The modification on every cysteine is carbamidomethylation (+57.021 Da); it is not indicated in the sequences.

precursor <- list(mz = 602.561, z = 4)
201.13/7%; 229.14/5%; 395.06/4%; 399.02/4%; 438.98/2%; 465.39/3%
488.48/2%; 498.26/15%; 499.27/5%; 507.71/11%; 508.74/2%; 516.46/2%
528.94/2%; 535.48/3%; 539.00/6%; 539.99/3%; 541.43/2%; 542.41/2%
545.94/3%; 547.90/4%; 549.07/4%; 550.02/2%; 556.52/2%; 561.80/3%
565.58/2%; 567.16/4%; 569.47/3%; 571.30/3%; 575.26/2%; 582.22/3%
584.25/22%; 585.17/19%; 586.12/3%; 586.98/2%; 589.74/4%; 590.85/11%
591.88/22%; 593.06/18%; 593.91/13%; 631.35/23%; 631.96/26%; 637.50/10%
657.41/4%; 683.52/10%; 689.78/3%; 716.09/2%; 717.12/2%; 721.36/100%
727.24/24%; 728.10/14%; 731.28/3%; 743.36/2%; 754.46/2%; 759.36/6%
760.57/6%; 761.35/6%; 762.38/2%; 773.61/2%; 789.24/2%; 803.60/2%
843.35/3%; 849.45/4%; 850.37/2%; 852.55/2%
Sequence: DILRPPPTGFMPENVAHPYQK
Match confidence: 99%
Next best: none close
Elemental formula: C110H167N29O30S | Calculated monoisotopic mass: 2406.2154 Da | Share of listed intensity explained: 40% | Bond coverage: 5 of 20 | Protein match: Uncharacterized protein (CHLRE_09g402300v5, A8J1J8) | Species: Chlamydomonas reinhardtii | Measured neutral mass: 2406.215 Da
Ions assigned:
a2: 201.13
b2: 229.14
b4: 498.26
b4 iso1: 499.27
b10(2+): 547.90
y10(2+): 591.88
y17(3+): 637.50
y19-H2O(3+): 721.36
y19(3+): 727.24
y6: 743.36

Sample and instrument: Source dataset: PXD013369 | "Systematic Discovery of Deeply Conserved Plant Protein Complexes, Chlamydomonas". Species of origin: Chlamydomonas reinhardtii. Experimental condition: run type: fraction series; strain: UTEX 2337 (cell wall-less); material: whole cells; extract: nuclear extract (CelLytic PN kit); method: size exclusion fractionation (BioSep-SEC-s4000), Orbitrap Fusion; fraction: 14. The proteins underwent trypsin digestion. Low-resolution MS/MS; allow 0.5 m/z on fragment masses.